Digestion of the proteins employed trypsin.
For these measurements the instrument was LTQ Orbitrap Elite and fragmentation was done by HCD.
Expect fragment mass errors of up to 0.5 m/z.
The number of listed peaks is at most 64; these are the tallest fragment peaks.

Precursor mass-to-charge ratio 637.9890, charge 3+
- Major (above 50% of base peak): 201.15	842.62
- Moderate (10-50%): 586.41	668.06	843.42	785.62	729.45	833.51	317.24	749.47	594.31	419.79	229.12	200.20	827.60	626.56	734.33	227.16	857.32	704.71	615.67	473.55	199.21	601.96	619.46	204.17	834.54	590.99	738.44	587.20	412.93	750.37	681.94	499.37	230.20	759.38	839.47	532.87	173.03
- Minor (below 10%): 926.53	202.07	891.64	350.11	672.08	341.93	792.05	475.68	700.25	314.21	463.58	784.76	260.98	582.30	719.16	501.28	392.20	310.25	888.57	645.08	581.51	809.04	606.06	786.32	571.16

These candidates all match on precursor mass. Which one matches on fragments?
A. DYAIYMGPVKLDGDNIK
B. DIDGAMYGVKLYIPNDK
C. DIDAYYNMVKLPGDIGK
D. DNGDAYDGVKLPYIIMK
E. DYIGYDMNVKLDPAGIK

Option C, DIDAYYNMVKLPGDIGK.

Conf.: confident, 99%
Explained peaks: a2 201.15; y2 204.17; b2 229.12; y3 317.24; y6 586.41; y12(2+) 668.06; y13(2+) 749.47; y8 827.60; y15(2+) 842.62; y9 926.53